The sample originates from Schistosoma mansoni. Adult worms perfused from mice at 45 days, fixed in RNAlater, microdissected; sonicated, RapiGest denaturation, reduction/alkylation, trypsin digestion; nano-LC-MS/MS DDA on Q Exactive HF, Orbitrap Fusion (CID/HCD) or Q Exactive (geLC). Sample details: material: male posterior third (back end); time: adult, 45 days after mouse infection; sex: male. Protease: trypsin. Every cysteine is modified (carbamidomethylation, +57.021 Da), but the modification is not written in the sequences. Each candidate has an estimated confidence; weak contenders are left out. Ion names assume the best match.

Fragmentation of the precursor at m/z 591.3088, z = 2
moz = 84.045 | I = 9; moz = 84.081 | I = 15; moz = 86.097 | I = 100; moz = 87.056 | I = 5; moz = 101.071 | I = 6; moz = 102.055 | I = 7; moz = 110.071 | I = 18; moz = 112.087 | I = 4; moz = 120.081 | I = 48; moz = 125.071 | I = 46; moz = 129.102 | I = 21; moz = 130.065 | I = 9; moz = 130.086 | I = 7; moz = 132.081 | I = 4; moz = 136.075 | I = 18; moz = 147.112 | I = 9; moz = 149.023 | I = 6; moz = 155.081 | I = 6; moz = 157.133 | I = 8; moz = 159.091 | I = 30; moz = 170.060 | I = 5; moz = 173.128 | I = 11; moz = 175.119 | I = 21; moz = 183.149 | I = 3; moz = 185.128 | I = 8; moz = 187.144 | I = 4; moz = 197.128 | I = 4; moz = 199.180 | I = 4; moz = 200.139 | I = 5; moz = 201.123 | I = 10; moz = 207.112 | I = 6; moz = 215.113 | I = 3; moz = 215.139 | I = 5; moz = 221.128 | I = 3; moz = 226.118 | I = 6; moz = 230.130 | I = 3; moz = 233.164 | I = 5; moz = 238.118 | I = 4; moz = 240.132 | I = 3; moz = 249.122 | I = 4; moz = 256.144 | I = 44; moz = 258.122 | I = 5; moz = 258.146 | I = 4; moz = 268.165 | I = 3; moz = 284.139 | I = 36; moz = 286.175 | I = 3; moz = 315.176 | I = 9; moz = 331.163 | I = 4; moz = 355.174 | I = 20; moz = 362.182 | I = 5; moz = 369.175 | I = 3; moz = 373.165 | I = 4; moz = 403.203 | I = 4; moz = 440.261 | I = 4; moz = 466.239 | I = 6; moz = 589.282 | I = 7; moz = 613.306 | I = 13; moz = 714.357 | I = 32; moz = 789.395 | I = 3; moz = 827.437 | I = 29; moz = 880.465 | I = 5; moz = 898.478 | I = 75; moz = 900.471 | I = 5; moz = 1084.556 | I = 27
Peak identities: 86.097 imm(L/I) | 898.478 y8+ | 120.081 imm(F) | 256.144 a2+ | 284.139 b2+ | 714.357 y6+ | 159.091 imm(W) | 827.437 y7+ | 1084.556 y9+ | 175.119 y1+ | 355.174 b3+ | 613.306 y5+ | 157.133 int(AL-CO) | 185.128 int(AL) | 466.239 y4+ | 362.182 y3-NH3+ | 215.139 int(LT) | 880.465 y8-H2O+ | 258.122 int(WA) | 249.122 int(TF) | 197.128 int(LT-H2O) | 112.087 imm(R-NH3) | 187.144 int(LT-CO) | 230.130 int(WA-CO) | 286.175 int(ALT) | 268.165 int(ALT-H2O) | 221.128 int(TF-CO) | 215.113 y2-NH3+
Top candidate: PWALTFSFGR
Estimated probability: 0.99
Elemental formula: C58H80N14O13
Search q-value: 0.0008
Protein match: Fructose-bisphosphate aldolase (P53442)
Species: Schistosoma mansoni
Observed mass: 1180.603 Da
Residues whose order the peaks leave open: S7-G9